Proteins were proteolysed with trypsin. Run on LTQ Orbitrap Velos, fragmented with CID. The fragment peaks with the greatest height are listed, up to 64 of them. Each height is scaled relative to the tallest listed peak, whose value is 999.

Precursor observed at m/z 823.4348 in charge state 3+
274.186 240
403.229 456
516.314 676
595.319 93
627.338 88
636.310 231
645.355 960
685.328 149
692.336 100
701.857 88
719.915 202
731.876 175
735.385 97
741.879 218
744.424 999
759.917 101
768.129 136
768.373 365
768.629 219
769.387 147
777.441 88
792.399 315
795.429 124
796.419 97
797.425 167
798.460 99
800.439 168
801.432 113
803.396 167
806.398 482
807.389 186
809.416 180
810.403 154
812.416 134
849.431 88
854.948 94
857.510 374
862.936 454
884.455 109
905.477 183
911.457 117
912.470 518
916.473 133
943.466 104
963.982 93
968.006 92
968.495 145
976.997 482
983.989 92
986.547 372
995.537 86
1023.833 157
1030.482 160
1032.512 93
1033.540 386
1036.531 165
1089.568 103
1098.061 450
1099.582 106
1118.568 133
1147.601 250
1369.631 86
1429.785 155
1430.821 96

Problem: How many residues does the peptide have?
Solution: It contains 21 residues.

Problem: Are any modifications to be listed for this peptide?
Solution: Modifications to report: none.

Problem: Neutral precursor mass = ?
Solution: The calculation (m/z − 1.00728) × 3 returns 2467.283 Da.

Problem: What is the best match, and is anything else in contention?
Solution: LNKVDMVDDPELLELVELEVR - confident

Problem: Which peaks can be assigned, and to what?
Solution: y6 = 744.424, y5 = 645.355, y4 = 516.314, b16^2 = 912.470, b14^2 = 806.398, b17^2 = 976.997, y3 = 403.229, b15^2 = 862.936, b19^2 = 1098.061, b18^2 = 1033.540, y7 = 857.510, y8 = 986.547, b20^2 = 1147.601, y2 = 274.186, b13^2 = 741.879, y12^2 = 719.915, b7 = 800.439, b9 = 1030.482, b12^2 = 685.328, b17-NH3^2 = 968.495, y15^2 = 884.455, b17-H2O^2 = 968.006, y5-H2O = 627.338

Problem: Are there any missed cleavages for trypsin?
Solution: 1 left uncut: after K3.

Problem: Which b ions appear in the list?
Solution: b7, b9, b12, b13, b14, b15, b16, b17, b18, b19 and b20.